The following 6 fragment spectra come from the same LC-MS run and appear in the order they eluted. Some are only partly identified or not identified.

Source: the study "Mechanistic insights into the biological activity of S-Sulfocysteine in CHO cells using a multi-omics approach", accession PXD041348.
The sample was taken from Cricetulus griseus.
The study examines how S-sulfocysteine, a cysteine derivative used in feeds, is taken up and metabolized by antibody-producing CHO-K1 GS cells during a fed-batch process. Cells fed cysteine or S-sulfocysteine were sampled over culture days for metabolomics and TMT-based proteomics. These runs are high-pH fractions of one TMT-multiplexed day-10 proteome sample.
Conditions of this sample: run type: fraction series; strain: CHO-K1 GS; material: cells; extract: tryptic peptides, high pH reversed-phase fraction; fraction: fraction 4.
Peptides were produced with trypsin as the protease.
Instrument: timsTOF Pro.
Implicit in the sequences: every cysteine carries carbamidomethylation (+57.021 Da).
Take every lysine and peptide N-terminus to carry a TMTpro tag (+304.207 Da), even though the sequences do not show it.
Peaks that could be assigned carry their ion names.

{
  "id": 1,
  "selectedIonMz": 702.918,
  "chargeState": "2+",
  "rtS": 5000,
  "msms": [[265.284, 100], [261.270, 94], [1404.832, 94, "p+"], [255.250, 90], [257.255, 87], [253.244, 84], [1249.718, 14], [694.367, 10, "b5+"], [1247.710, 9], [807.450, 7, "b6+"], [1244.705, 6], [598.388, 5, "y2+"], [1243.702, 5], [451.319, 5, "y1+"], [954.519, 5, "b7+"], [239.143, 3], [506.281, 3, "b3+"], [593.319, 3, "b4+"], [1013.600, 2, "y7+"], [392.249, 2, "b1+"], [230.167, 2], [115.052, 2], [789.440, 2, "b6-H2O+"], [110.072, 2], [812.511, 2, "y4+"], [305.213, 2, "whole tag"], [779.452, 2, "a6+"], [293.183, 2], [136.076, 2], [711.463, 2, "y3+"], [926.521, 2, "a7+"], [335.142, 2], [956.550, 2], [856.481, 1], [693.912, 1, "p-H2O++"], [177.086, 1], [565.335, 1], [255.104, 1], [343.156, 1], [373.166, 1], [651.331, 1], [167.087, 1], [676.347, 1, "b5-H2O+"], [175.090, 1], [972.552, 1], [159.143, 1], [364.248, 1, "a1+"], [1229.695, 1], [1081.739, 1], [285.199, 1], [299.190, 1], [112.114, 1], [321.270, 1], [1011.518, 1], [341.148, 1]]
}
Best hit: SGGSTLFK
How sure: good, 90%
Molecular formula: C51[13C]14H107N11[15N]4O18 | Explained intensity: 22%

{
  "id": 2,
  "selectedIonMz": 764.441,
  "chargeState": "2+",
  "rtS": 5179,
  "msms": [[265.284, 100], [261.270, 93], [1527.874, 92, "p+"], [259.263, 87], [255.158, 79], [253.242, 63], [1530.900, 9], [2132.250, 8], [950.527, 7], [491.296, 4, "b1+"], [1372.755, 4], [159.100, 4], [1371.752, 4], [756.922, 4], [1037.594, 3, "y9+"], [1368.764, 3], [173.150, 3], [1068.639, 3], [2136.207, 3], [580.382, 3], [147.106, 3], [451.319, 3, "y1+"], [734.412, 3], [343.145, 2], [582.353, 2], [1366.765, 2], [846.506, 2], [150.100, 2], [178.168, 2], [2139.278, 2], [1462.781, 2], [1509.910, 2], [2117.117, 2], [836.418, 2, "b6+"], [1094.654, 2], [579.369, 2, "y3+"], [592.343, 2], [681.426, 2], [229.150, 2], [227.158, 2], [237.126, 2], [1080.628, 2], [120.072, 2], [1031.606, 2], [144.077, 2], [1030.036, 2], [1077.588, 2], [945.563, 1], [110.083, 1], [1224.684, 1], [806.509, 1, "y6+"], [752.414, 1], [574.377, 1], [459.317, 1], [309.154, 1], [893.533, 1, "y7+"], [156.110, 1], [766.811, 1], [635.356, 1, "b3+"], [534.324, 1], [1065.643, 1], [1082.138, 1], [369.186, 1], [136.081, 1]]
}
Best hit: WSGSGGLGAK
How sure: fair, 75%

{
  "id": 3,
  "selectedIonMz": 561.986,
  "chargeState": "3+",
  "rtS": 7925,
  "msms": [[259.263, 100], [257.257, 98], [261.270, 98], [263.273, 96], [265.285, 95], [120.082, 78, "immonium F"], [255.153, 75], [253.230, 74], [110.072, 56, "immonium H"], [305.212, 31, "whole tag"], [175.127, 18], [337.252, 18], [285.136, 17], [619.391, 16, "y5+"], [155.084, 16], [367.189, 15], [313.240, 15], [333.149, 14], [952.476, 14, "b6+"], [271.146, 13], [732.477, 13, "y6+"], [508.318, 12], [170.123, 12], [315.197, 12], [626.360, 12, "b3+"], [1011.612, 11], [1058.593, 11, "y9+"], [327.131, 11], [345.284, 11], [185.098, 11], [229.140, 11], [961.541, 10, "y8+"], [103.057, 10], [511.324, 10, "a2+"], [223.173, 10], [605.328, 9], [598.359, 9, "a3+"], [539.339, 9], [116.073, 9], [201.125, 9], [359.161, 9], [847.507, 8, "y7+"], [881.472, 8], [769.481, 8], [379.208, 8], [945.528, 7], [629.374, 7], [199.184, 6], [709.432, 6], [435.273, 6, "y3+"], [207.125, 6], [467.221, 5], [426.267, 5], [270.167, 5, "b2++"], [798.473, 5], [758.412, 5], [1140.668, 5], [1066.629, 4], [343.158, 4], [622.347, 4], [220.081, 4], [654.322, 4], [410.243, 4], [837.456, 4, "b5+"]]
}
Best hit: PHSPNDLLALFR
How sure: fair, 80%

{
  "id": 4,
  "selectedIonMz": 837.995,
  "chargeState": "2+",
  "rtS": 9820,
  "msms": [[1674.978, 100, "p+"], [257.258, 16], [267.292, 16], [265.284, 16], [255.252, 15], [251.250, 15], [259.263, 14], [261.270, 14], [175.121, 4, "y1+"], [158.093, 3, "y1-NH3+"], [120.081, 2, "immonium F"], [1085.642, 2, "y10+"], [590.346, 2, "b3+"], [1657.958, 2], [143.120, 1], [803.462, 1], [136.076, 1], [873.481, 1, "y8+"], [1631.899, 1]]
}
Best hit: GLDVLGNPFGLIR
How sure: good, 85%
Molecular formula: C71[13C]7H128N18[15N]2O20 | Explained intensity: 51%

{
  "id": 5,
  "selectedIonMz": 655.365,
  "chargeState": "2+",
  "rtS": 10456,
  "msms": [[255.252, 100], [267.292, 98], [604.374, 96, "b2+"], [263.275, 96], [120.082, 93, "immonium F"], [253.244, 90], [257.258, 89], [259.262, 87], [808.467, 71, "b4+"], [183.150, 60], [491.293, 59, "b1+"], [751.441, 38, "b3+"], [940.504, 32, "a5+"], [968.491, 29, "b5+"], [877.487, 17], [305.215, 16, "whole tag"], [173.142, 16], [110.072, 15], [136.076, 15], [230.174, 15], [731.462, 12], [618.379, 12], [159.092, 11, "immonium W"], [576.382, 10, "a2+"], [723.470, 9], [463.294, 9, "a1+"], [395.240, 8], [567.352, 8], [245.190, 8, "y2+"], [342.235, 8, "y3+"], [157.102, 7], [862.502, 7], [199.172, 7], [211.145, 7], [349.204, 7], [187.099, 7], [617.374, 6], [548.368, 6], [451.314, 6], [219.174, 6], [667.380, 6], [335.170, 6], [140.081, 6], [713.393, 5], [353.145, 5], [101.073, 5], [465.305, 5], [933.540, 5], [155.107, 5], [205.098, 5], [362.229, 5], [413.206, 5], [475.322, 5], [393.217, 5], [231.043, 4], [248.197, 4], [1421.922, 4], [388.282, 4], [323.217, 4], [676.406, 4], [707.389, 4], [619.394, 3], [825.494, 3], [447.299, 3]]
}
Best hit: WLFGCPLL
How sure: firm, 99%
Molecular formula: C58[13C]7H97N11[15N]2O13S | Explained intensity: 34%

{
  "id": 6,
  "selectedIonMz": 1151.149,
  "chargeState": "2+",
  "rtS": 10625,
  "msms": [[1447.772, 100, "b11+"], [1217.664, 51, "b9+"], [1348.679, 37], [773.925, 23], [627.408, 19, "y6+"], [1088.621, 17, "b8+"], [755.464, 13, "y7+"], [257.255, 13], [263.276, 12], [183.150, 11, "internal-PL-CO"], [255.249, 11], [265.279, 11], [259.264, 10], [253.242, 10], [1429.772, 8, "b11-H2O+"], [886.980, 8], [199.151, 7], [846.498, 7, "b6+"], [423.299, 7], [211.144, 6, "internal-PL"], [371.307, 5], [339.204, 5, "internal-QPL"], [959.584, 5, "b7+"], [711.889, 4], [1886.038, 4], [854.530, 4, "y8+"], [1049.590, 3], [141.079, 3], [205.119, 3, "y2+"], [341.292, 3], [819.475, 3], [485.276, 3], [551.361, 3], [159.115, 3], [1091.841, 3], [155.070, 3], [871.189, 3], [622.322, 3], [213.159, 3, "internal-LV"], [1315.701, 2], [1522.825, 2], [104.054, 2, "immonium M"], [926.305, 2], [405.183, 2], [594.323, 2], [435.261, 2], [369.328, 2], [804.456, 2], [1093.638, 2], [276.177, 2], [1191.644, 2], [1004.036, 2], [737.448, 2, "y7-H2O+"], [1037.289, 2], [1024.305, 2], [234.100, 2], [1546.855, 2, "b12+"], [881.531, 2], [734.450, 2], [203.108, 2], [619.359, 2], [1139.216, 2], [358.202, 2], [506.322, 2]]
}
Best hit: GGISNILEEMVVQPLLVSV
How sure: good, 90%
Molecular formula: C97[13C]7H178N22[15N]2O31S | Explained intensity: 52%